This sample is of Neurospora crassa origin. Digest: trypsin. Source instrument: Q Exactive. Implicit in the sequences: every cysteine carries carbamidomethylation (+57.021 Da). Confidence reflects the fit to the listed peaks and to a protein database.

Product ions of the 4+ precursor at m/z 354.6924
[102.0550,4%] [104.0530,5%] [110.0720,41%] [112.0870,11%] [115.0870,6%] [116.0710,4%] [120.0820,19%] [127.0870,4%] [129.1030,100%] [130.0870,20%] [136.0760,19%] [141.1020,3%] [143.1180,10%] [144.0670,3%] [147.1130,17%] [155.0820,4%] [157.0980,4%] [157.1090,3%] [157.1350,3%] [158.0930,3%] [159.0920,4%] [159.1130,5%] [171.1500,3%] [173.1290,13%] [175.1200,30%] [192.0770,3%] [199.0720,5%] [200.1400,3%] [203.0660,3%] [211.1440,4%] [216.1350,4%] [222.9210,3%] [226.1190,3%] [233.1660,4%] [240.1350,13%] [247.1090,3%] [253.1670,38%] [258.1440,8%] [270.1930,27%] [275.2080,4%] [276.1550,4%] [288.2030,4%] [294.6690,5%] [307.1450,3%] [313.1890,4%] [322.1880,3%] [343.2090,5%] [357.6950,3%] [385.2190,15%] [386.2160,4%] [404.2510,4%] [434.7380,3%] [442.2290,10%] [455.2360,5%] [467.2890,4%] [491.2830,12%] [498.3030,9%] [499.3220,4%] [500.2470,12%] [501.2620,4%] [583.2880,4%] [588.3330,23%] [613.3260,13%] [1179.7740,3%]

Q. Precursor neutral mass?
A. That works out to 1414.740 Da: (m/z − 1.00728) × 4.

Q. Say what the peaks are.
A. {"y1 +K": 147.1130, "y2 +E": 276.1550, "y3 +K": 404.2510, "y4 +S": 491.2830, "y5 +P": 588.3330, "y5++": 294.6690, "b2 +LR": 270.1930, "b4 +LD": 498.3030, "b5 +D": 613.3260, "b6++ +T": 357.6950, "y1-H2O": 129.1030, "y1-NH3": 130.0870, "y2-H2O": 258.1440, "b2-NH3": 253.1670, "b2-NH3++": 127.0870, "internal PSK": 313.1890, "internal RLD": 385.2190, "internal PSKE": 442.2290, "internal RLDD": 500.2470, "Imm-E": 102.0550, "Imm-R-NH3": 112.0870}

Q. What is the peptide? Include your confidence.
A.
  LRLDDTNPSKEK	0.99

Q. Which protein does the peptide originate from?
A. glutamate--tRNA ligase (NCU08894, Q1K698), residues 158 to 169.